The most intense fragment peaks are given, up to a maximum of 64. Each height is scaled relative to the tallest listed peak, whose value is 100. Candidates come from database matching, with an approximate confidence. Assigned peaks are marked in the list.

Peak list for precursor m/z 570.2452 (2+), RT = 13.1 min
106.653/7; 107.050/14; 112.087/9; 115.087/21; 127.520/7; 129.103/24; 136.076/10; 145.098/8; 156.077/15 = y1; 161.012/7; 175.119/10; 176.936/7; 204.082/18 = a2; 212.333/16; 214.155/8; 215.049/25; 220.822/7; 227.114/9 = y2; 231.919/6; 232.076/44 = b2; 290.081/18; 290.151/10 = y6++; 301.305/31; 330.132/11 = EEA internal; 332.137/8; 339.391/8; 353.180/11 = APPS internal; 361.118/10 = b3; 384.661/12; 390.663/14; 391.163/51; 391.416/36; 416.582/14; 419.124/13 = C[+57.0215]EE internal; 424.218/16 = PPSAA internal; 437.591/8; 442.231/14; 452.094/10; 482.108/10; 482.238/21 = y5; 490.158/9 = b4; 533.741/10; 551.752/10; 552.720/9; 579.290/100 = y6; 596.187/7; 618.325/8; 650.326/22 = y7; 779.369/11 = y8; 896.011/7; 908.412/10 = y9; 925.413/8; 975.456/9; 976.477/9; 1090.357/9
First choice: AC[+57.0215]EEAPPSAAH (99%)
Mods: carbamidomethylation on C2; Elemental formula: C46H70N14O18S; Bonds covered: 7 of 10; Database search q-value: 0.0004; Precursor neutral mass: 1138.476 Da; Residues whose order the peaks leave open: A1-C2, P7-A9

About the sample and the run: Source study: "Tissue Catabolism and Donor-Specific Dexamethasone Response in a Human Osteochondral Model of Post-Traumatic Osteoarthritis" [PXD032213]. Biological source: Homo sapiens. Sample details: material: articular cartilage; clinical group: normal (Collins grade 0-1); treatment: no treatment; time: 21 days culture; medium: low-glucose phenol red-free DMEM. Cleavage enzyme: trypsin. Acquisition: HCD on Q Exactive HF-X.